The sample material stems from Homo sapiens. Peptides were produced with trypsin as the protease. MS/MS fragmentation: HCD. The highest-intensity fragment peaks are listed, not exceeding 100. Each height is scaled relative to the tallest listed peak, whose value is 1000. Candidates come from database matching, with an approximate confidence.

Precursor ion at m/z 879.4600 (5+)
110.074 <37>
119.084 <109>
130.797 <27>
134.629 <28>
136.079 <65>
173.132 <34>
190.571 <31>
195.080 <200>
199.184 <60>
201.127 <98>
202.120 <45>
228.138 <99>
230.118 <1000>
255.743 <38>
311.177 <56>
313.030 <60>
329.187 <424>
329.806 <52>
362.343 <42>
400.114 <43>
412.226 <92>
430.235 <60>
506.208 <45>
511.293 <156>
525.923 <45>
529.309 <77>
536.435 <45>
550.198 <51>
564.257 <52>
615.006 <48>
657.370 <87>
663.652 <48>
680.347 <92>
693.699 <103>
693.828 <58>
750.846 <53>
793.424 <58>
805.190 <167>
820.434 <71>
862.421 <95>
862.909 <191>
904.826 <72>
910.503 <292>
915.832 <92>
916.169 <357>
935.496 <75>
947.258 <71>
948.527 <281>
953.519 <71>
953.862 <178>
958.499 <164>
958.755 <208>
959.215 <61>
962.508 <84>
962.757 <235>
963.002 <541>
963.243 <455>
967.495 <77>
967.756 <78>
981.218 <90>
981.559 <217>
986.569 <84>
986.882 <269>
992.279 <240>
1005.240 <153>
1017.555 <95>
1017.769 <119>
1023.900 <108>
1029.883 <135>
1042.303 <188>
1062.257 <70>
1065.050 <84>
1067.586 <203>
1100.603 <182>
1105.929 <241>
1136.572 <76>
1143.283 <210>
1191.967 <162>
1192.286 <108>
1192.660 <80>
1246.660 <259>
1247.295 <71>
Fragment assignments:
- y4, 564.26
- y11++, 693.83
- y23+++, 910.50
- y25+++ +VI, 981.22
- y27+++ +GA, 1023.90
- y31+++, 1191.97
- b2 +TQ, 230.12
- b3 +V, 329.19
- b4 +T, 430.24
- b5 +V, 529.31
- b6 +Q, 657.37
- b7 +Y, 820.43
- b3-H2O, 311.18
- b4-H2O, 412.23
- b5-H2O, 511.29
- a2, 202.12
- int. GAV, 228.14
- immonium H, 110.07
- immonium Y, 136.08
- y25+++ M+1, 981.56
Possible peptides:
1) TQVTVQYM(+15.99)QDNGAVIPVRIHTIVISVQHNEDITLEEMR: possible, 60%
Measured neutral mass: 4392.264 Da